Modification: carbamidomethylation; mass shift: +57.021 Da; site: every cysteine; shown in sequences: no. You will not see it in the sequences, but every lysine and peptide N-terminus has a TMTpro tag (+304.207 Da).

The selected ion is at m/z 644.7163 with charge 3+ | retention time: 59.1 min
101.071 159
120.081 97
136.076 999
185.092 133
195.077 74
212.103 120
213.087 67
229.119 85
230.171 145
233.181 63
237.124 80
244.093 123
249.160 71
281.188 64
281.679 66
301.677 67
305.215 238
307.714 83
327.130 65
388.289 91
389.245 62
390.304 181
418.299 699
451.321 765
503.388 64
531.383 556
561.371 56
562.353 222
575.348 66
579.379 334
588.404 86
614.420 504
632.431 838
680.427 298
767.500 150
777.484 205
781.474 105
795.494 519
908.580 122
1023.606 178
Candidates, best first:
* LITYLDQTTQK, 99%
Molecular formula: C75[13C]14H148N16[15N]4O26
Share of listed intensity explained: 84%
Cleavages seen: 10 of 10
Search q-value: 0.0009
Source protein: Cullin-4B (CUL4B, Q13620)
Protein positions: 428-438
Residues the ladder does not order: none
Peak identities:
  101.071 Imm-Q
  136.076 Imm-Y
  229.119 LD internal
  244.093 DQ internal
  281.679 y2-NH3++
  305.215 whole tag
  390.304 a1+
  418.299 b1+
  451.321 y1+
  503.388 a2+
  531.383 b2+
  561.371 y2-H2O+
  562.353 y2-NH3+
  579.379 y2+
  614.420 b3-H2O+
  632.431 b3+
  680.427 y3+
  767.500 a4+
  777.484 b4-H2O+
  781.474 y4+
  795.494 b4+
  908.580 b5+
  1023.606 b6+

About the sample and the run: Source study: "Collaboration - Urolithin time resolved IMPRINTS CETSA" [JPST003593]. The sample derives from Homo sapiens. Sample details: strain: HEK293; material: cells; fraction: 18. For digestion, trypsin was used. Spectra from Q Exactive, fragmentation method HCD.